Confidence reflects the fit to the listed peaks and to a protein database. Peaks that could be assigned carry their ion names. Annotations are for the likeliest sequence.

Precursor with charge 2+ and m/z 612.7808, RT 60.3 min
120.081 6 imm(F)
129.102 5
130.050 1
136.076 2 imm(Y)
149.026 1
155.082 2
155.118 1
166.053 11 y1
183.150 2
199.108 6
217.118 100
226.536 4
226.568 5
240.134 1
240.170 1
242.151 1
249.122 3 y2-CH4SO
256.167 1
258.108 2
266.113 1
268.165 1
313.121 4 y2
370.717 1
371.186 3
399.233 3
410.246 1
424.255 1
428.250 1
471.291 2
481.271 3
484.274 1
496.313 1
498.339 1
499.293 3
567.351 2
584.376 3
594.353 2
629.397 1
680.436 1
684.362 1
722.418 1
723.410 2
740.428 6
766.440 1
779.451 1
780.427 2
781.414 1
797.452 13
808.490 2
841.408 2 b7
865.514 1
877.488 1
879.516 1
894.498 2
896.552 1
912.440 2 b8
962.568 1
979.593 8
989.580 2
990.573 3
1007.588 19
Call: MPVHVNYAFM(ox)
Match probability: 35%

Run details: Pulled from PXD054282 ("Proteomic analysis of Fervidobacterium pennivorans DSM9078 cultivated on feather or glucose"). Taxonomy: Fervidobacterium pennivorans DSM 9078. Proteins were subjected to digestion with trypsin. The experiment used Orbitrap Exploris 480 as its mass spectrometer.